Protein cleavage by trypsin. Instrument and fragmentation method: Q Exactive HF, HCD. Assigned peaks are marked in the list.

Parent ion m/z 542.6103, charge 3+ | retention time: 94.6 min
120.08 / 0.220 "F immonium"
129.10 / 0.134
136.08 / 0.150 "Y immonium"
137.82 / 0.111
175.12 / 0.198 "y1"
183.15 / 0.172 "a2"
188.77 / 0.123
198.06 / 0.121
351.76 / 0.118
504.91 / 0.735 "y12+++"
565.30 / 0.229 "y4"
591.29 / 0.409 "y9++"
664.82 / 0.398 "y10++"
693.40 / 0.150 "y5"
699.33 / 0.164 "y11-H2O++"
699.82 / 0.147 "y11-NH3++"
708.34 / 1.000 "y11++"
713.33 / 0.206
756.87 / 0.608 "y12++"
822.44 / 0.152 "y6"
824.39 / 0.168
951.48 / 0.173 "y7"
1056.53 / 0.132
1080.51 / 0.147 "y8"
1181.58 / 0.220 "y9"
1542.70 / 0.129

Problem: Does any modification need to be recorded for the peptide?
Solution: Modifications to report: none.

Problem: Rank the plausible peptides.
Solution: LPSFTEEEKNYIR
Reliability: confident